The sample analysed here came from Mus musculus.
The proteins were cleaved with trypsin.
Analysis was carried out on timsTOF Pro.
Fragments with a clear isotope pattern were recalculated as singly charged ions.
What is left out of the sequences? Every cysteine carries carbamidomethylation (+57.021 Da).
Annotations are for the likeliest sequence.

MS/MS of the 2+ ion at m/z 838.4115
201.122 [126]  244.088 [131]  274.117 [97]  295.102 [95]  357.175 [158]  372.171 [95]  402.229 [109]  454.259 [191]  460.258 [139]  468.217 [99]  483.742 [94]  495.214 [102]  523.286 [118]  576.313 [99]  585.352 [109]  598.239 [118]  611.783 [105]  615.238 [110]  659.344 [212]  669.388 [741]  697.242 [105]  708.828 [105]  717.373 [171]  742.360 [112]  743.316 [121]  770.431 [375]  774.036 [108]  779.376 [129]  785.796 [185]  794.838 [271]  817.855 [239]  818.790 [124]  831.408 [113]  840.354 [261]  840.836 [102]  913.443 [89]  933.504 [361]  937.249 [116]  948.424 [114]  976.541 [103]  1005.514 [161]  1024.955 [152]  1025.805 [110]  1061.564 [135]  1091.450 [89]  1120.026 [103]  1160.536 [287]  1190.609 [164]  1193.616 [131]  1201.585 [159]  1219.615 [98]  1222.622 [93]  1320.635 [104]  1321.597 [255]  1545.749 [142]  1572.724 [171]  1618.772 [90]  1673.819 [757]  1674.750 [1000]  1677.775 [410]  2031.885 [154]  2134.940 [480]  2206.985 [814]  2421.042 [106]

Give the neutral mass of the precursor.
Using (m/z − 1.00728) × 2, the mass is 1674.808 Da.

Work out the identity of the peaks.
y_7	669.39
y_8	770.43
y_9	933.50
y_11	1190.61
b_3	357.18
y_10	1061.56
b_2	244.09
y_2-NH3	201.12
b_6	743.32
int PIGSPA	523.29
b_5-NH3	598.24
y_4	402.23
b_4-H2O	468.22
int LEE	372.17

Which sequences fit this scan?
ENLEEQYTPIGSPAK
Chance of being right: 98%
Runners-up: n/a

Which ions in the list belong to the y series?
y4, y7, y8, y9, y10 and y11.

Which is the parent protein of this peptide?
Patched domain-containing protein 3 (Ptchd3, Q0EEE2), residues 121 to 135.

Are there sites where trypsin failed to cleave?
None present.